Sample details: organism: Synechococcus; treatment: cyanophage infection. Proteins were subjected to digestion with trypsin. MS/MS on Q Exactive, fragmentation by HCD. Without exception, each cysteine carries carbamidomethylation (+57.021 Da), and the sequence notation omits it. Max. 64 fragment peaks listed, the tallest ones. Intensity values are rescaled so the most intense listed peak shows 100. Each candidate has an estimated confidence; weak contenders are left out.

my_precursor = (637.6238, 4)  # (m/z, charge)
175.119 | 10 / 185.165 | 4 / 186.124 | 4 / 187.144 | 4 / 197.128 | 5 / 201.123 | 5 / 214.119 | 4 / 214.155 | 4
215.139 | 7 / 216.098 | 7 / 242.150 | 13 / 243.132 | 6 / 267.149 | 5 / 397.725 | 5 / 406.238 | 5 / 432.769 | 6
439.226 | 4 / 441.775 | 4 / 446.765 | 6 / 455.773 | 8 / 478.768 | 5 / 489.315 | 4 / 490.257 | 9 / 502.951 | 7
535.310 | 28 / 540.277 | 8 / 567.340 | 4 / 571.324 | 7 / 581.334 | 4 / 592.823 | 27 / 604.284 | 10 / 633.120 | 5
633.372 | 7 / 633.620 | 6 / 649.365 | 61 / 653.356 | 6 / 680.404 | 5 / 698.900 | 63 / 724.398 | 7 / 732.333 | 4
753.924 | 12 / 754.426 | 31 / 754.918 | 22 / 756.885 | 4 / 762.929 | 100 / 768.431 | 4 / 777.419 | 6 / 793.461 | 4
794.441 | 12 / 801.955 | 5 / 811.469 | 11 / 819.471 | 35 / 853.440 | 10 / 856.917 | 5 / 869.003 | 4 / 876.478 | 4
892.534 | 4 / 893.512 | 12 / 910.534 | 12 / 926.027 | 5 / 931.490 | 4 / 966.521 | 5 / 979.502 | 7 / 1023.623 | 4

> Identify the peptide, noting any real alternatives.
QLDKLVNVLQVLDLTQRPAVER
How sure: firm

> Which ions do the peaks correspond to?
175.119 = y1 | 186.124 = internal VN-CO | 187.144 = internal LT-CO | 197.128 = internal LT-H2O | 214.119 = internal VN | 214.155 = a2 | 215.139 = internal LT | 242.150 = b2 | 397.725 = b7-NH3^2 | 406.238 = b7^2 | 446.765 = b8-H2O^2 | 455.773 = b8^2 | 478.768 = y8^2 | 535.310 = y9^2 | 567.340 = b10-H2O^2 | 571.324 = y5 | 581.334 = b5-NH3 | 592.823 = y10^2 | 633.120 = precursor-H2O^4 | 633.372 = precursor-H2O^4 M+1 | 633.620 = precursor-H2O^4 M+2 | 649.365 = y11^2 | 680.404 = b6-NH3 | 698.900 = y12^2 | 753.924 = y13-H2O^2 | 762.929 = y13^2 | 793.461 = b7-H2O | 794.441 = b7-NH3 | 811.469 = b7 | 819.471 = y14^2 | 869.003 = y15^2 | 892.534 = b8-H2O | 893.512 = b8-NH3 | 910.534 = b8 | 926.027 = y16^2 | 1023.623 = b9

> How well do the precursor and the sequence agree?
The calculated value is m/z 637.6209, and the resulting error is +4.6 ppm.

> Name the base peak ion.
The identity of the m/z 762.929 peak is y13^2: the last 13 residues (QVLDLTQRPAVER), charge 2+.

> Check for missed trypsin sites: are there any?
The missed-cleavage count is 1, with no cut after K4.

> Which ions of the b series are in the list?
b2, b7, b8 and b9.